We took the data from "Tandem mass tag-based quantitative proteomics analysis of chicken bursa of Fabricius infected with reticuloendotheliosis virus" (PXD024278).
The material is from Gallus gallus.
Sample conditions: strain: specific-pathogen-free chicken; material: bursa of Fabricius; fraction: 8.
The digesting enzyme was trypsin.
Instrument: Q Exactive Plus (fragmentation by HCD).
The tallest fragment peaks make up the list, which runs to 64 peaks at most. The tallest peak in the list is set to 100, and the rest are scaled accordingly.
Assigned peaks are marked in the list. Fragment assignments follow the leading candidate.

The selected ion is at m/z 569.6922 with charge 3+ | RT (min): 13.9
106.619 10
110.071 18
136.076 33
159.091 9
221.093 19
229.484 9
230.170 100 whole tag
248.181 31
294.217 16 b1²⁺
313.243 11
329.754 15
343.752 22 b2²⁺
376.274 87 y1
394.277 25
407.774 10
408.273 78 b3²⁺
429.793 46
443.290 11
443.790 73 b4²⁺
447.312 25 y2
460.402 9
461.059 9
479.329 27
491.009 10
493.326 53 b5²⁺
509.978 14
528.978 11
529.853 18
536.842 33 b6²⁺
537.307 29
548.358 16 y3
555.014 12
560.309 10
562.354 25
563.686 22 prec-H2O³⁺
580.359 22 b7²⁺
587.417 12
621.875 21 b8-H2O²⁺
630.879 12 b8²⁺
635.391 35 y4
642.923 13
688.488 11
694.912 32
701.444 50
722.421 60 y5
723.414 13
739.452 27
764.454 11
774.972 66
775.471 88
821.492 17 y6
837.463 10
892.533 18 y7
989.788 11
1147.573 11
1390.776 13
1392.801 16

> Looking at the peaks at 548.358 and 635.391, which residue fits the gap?
The step is 87.033; serine (S) has residue mass 87.032 and matches it.

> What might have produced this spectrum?
(+229.16)-K(+229.16)VEAVSSTAK(+229.16) [99%]